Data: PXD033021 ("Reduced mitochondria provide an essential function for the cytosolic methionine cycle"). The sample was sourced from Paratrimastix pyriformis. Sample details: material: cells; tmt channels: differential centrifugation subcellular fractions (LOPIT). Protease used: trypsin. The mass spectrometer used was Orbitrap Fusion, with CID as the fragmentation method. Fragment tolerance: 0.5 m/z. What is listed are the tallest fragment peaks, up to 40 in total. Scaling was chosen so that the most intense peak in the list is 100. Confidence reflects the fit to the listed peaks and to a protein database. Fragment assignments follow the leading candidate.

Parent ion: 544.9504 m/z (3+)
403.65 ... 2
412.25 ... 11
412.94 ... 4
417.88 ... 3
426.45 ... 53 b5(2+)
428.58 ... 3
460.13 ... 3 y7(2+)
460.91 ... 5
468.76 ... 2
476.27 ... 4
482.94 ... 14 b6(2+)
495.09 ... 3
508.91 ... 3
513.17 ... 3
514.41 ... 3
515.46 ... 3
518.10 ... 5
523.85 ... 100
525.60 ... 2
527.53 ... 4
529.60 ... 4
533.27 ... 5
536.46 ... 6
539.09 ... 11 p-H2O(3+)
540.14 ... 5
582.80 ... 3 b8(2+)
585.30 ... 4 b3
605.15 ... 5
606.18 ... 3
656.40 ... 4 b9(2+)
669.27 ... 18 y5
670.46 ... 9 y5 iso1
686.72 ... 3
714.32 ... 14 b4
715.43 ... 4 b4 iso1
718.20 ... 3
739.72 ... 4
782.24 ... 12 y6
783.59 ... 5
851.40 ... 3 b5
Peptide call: (+229.16)-QLNEHIEAM(+15.99)FR
Certainty: firm
Elemental formula: C68[13C]4H114N19[15N]O21S
Error: +0.1 ppm
Bonds covered: 6 of 10
Organism: Paratrimastix pyriformis
Measured neutral mass: 1631.829 Da
Stretches of unproven order: Q1-N3, E7-A8, F10-R11